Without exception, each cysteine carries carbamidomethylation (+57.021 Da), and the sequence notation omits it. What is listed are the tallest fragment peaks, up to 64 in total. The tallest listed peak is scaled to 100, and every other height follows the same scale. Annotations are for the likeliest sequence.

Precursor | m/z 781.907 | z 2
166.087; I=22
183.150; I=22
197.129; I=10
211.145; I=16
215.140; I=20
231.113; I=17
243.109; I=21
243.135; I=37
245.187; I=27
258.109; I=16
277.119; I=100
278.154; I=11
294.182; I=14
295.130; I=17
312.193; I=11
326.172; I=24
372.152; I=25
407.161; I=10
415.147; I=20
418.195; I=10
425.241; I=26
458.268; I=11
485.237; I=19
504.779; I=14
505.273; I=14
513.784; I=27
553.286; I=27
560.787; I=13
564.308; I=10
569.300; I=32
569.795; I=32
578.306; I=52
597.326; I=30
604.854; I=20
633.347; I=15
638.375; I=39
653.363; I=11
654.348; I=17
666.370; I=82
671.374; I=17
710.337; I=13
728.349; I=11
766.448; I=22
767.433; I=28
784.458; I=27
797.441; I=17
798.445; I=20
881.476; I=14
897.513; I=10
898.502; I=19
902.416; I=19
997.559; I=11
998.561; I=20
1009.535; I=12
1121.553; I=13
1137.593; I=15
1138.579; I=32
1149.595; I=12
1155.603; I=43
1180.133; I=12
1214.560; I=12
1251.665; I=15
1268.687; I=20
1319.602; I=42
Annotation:
- y(1) +F, 166.087
- y(2) +E, 295.130
- b(6), 671.374
- b(7) +L, 784.458
- b(8) +N, 898.502
- b(9)++ +Q, 513.784
- b(10) +E, 1155.603
- b(10)++, 578.306
- b(11) +I, 1268.687
- y(2)-H2O, 277.119
- b(6)-H2O, 653.363
- b(6)-NH3, 654.348
- b(7)-H2O, 766.448
- b(7)-NH3, 767.433
- b(8)-NH3, 881.476
- b(9)-NH3, 1009.535
- b(9)-H2O++, 504.779
- b(9)-NH3++, 505.273
- b(10)-H2O, 1137.593
- b(10)-NH3, 1138.579
- b(10)-H2O++, 569.300
- b(10)-NH3++, 569.795
- b(11)-NH3, 1251.665
- internal EI-CO, 215.140
- internal NQ, 243.109
- internal EI, 243.135
- internal QE, 258.109
- internal NQE, 372.152
- internal LNQE, 485.237
Peptide call: QSKVDLLNQEIEF
Reliability: 0.99
Mods: none | Chemical formula: C69H111N17O24 | Intensity explained: 52% | Protein: Keratin, type II cytoskeletal 2 epidermal (KRT2, P35908) | Species: Homo sapiens | Residues whose order the peaks leave open: Q1-L6

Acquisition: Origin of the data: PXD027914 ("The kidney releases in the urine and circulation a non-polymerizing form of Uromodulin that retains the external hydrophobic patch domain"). The sample derives from Homo sapiens. Conditions of this sample: method: Orbitrap Fusion Lumos, chymotrypsin digest, EThcD. The protease here was chymotrypsin. The technique used to fragment the peptides was HCD.